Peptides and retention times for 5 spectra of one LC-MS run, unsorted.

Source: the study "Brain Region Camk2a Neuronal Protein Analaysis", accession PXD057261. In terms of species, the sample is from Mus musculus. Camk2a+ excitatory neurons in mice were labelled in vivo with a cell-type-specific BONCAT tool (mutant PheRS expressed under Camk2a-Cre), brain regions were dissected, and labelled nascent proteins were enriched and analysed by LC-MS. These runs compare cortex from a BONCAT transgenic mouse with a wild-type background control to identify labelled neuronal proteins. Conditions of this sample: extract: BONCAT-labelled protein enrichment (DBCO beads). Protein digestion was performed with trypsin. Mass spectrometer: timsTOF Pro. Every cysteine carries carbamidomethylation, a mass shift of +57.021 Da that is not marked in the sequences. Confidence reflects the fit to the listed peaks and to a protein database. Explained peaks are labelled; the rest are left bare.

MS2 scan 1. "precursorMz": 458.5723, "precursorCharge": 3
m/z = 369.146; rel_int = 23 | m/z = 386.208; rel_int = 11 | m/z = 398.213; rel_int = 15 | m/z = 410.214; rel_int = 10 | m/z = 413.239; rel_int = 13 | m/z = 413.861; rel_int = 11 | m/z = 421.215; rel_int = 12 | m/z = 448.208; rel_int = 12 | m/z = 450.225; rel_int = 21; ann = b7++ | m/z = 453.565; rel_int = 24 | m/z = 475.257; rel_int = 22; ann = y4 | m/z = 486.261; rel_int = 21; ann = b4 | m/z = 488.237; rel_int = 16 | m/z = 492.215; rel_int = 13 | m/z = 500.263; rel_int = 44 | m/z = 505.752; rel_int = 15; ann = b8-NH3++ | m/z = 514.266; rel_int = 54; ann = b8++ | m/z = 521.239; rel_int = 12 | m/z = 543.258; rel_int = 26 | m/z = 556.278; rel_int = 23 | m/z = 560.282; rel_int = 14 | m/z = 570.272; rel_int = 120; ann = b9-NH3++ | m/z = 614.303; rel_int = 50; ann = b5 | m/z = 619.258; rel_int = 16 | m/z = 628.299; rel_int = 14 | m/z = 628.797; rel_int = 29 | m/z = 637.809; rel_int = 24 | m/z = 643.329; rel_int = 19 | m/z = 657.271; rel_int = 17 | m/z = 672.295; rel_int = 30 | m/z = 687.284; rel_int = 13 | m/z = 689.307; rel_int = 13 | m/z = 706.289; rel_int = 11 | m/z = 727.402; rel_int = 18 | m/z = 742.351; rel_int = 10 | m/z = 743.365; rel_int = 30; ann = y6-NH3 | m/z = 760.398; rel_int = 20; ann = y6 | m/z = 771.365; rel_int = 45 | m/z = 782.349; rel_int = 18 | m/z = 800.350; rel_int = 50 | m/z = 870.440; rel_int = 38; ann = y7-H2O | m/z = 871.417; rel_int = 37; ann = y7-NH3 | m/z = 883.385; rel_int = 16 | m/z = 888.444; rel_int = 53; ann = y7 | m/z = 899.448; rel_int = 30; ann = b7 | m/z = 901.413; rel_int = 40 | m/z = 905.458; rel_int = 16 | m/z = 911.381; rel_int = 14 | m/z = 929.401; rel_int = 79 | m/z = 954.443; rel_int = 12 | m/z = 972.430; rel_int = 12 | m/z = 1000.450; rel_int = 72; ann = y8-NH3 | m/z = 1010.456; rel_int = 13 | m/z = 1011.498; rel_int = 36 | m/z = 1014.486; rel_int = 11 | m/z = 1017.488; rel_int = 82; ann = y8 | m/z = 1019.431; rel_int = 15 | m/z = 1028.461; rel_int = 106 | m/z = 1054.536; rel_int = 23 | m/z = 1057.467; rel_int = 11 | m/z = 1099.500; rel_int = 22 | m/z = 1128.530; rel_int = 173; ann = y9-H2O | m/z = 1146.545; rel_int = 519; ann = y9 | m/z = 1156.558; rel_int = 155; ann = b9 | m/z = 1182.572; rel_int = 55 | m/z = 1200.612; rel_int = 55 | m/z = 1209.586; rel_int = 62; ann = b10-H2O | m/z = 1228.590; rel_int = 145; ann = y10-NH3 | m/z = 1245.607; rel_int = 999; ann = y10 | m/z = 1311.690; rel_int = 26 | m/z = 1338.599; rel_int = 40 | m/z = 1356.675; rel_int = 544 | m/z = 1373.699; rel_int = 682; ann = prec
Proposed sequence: KVEEQREQEAK
Match probability: 99%
Elution time: 4.4 minutes

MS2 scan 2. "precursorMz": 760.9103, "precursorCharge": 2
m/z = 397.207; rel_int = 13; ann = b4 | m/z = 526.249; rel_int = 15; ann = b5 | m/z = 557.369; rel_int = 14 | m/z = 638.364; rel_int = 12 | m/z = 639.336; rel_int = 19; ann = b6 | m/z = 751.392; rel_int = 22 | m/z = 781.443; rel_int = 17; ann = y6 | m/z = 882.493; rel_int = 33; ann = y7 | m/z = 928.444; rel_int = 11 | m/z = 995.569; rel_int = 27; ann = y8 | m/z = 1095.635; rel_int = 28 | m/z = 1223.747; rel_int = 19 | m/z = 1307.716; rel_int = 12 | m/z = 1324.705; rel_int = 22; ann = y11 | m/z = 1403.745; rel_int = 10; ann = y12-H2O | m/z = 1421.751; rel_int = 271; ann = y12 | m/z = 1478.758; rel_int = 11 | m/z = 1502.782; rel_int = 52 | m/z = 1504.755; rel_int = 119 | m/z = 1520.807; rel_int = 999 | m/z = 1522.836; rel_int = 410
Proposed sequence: VPAEEITYETLKK
Match probability: 99%
Elution time: 14.3 minutes

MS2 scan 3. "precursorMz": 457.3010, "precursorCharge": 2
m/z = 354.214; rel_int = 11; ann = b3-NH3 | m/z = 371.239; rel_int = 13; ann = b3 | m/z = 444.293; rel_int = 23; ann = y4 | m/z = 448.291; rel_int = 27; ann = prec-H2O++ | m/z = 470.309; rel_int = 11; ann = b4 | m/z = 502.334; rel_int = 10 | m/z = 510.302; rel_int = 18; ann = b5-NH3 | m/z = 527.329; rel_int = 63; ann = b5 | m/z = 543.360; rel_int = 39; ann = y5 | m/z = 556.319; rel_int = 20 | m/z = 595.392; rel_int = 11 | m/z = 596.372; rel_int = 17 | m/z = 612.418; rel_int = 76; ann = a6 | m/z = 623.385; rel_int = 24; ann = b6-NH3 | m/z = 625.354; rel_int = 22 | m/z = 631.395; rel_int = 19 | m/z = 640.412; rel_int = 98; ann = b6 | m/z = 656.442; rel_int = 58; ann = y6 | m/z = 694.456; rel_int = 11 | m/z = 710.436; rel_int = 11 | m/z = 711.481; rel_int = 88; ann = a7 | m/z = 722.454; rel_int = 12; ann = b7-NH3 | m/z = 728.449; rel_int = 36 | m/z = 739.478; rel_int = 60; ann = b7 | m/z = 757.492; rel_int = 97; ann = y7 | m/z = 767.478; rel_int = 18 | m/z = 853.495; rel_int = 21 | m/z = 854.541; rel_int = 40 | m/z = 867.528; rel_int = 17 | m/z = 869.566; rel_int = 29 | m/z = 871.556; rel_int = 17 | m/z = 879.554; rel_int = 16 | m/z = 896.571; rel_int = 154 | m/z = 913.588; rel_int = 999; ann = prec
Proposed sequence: RTLVGLVR
Match probability: 99%
Elution time: 12.5 minutes

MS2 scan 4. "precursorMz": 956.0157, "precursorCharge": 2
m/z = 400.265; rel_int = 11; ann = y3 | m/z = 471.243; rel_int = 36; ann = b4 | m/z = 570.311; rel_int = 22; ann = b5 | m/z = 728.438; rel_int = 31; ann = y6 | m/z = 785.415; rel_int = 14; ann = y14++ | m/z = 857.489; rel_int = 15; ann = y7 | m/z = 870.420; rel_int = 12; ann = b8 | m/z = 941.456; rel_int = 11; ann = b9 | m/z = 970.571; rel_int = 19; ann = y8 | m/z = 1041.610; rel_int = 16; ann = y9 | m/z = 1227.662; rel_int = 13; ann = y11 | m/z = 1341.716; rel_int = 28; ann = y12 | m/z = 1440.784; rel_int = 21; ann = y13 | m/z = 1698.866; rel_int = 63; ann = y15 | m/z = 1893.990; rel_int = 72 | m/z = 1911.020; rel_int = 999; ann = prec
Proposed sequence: LVEEVNGEALESQLKPR
Match probability: 99%
Elution time: 17.9 minutes

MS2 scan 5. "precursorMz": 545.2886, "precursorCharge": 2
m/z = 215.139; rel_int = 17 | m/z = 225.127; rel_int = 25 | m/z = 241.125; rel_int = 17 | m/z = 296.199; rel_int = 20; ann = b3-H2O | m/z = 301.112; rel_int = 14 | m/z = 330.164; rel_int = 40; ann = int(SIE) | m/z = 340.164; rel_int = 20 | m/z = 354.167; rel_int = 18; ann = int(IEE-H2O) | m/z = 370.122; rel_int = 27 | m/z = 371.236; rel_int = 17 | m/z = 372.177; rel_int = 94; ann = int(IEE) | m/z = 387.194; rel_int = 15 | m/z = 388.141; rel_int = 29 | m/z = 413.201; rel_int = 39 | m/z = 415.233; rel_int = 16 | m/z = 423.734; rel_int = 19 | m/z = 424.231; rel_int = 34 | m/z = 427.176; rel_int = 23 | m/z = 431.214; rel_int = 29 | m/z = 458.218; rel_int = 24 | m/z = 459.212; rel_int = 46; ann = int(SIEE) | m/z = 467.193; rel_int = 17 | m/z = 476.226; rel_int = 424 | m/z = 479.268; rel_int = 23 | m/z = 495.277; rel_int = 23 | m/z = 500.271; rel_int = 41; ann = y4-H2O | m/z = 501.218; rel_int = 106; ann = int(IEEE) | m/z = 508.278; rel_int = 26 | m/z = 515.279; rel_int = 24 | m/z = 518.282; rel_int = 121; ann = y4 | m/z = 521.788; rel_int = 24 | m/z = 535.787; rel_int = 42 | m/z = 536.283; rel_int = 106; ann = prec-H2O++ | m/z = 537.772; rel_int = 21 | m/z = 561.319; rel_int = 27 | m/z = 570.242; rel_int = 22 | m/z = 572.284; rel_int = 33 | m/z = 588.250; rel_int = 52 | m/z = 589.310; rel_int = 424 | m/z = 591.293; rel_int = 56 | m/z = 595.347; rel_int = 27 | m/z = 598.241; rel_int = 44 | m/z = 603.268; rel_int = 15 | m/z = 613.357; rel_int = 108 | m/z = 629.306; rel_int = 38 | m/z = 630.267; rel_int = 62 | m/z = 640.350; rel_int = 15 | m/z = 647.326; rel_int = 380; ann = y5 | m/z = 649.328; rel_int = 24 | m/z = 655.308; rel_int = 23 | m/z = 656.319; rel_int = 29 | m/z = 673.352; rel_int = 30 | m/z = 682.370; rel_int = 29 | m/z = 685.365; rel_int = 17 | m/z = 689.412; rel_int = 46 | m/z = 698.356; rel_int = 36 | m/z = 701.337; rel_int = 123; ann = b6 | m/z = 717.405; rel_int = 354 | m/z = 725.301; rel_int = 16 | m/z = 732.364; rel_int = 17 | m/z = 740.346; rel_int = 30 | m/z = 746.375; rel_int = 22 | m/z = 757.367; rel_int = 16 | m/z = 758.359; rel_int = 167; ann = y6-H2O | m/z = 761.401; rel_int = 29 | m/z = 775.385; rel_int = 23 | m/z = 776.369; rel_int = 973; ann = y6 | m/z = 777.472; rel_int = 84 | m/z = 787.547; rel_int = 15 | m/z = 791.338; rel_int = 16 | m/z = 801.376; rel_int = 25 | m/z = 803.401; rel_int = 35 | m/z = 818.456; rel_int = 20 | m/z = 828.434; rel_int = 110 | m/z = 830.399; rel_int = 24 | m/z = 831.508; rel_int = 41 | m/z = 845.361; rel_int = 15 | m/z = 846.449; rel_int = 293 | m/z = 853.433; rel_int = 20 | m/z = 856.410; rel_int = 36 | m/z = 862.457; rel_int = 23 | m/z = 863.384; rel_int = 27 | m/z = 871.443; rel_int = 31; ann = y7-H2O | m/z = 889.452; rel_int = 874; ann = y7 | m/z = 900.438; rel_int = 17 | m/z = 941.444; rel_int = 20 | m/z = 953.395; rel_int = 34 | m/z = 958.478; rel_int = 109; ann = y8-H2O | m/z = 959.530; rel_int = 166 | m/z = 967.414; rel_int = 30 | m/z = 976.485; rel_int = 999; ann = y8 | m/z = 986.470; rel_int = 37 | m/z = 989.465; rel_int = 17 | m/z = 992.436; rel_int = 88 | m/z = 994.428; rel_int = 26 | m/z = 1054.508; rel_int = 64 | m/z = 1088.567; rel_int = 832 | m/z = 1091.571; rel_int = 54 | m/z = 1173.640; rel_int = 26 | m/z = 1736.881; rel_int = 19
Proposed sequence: LSIEEELEK
Match probability: 99%
Elution time: 17.3 minutes